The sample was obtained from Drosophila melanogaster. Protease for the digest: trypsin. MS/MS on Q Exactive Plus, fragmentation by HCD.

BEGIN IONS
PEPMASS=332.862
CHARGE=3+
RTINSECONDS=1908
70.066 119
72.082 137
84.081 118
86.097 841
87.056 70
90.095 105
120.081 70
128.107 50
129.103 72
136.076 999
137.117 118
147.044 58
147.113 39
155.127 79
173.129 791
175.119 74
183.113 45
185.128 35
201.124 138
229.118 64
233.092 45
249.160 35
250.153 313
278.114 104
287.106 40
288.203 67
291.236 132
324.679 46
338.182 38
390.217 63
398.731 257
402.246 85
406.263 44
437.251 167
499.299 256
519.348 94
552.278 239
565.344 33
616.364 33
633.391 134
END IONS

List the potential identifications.
1. SIYNLDK[Label:13C(6)15N(2)]K[Label:13C(6)15N(2)]: 99%

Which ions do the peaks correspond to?
136.076  Y immonium
86.097  L/I immonium
173.129  a2
398.731  y6++
201.124  b2
633.391  y5
291.236  y2
137.117  y1-H2O
278.114  int. YN
519.348  y4
155.127  y1
87.056  N immonium
229.118  int. LD
390.217  y6-NH3++
183.113  b2-H2O
406.263  y3
616.364  y5-NH3

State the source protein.
Ribonucleoprotein RB97D (Rb97D, Q02926), residues 198 to 205.